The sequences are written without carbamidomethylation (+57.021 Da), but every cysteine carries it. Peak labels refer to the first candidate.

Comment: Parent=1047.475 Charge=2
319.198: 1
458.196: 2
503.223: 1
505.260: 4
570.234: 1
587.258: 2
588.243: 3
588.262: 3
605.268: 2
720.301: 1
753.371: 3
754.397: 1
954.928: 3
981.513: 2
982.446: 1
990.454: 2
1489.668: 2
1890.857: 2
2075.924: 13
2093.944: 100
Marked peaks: 319.198 -> y3, 505.260 -> y5, 753.371 -> y7, 1489.668 -> y15, 954.928 -> y19++, 990.454 -> y20++, 458.196 -> b5, 605.268 -> b6, 720.301 -> b7, 1890.857 -> y19-H2O, 587.258 -> b6-H2O, 588.243 -> b6-NH3, 2093.944 -> prec
Assignment: NANTGFN[Deamidated]GSYSGGITFGETAK (90%)
PTMs: deamidation on N7
Elemental formula: C90H132N24O34
Monoisotopic mass: 2092.9338 Da
Explained intensity: 85%
Cleavages seen: 8 of 20
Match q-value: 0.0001
From protein: Outer membrane receptor for ferrienterochelin and colicins (SAMN05444388_103236, A0A1M5KW87)
Position in protein: 225-245
Species: Flavobacterium johnsoniae
Measured neutral mass: 2092.935 Da
Residues whose order the peaks leave open: N3-G5, G8-I14, T15-F16, G17-E18, T19-K21

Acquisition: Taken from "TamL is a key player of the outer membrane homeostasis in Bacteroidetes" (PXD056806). Sample species: Flavobacterium johnsoniae. Sample details: medium: CYE medium. For digestion, trypsin was used. The spectra were recorded on timsTOF Pro.